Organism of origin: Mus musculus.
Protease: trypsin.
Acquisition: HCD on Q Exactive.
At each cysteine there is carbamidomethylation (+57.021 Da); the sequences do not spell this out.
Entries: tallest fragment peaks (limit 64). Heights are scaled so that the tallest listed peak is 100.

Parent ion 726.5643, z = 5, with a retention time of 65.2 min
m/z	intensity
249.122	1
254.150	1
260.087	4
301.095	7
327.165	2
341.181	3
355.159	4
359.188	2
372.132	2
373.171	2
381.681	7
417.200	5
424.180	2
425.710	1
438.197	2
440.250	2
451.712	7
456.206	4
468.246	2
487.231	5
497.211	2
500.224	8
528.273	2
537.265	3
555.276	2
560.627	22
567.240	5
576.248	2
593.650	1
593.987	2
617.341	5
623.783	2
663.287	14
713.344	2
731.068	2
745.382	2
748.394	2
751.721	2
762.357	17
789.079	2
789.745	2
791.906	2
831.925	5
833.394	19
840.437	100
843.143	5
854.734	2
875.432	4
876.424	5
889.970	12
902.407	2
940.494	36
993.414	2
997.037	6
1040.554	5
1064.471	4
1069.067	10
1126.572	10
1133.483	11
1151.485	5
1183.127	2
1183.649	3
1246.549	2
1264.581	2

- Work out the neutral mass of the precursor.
  3627.785 Da, which is the difference m/z − 1.00728 multiplied by 5.

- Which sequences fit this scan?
  1. HSFQYVACASLLDGSITVPSFHSQQVNRPQVR | high, 99%

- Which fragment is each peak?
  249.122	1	unassigned
254.150	1	unassigned
260.087	4	DGS internal
301.095	7	unassigned
327.165	2	unassigned
341.181	3	unassigned
355.159	4	unassigned
359.188	2	GSIT internal
372.132	2	unassigned
373.171	2	b6-NH3^2+
381.681	7	b6^2+
417.200	5	b7^2+
424.180	2	unassigned
425.710	1	unassigned
438.197	2	unassigned
440.250	2	unassigned
451.712	7	unassigned
456.206	4	unassigned
468.246	2	unassigned
487.231	5	unassigned
497.211	2	b8^2+
500.224	8	b4
528.273	2	y13^3+
537.265	3	unassigned
555.276	2	unassigned
560.627	22	y14^3+
567.240	5	b10-H2O^2+
576.248	2	b10^2+
593.650	1	y15^3+
593.987	2	y15^3+ iso1
617.341	5	unassigned
623.783	2	b11-H2O^2+
663.287	14	b5
713.344	2	unassigned
731.068	2	unassigned
745.382	2	unassigned
748.394	2	y12^2+
751.721	2	unassigned
762.357	17	b6
789.079	2	y21^3+
789.745	2	unassigned
791.906	2	y13^2+
831.925	5	y14-NH3^2+
833.394	19	b7
840.437	100	y14^2+
843.143	5	unassigned
854.734	2	unassigned
875.432	4	unassigned
876.424	5	unassigned
889.970	12	y15^2+
902.407	2	unassigned
940.494	36	y16^2+
993.414	2	b8
997.037	6	y17^2+
1040.554	5	y18^2+
1064.471	4	b9
1069.067	10	y19^2+
1126.572	10	y20^2+
1133.483	11	b10-H2O
1151.485	5	b10
1183.127	2	y21^2+
1183.649	3	unassigned
1246.549	2	b11-H2O
1264.581	2	b11

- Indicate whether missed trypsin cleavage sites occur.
  Missed cleavages: none.

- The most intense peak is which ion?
  For m/z 840.437, the assignment is y14^2+: the last 14 residues (PSFHSQQVNRPQVR), charge 2+.

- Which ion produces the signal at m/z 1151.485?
  Identity of m/z 1151.485: b10 - the first 10 residues (HSFQYVACAS), charge 1+.

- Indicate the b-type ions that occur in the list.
  b4, b5, b6, b7, b8, b9, b10 and b11.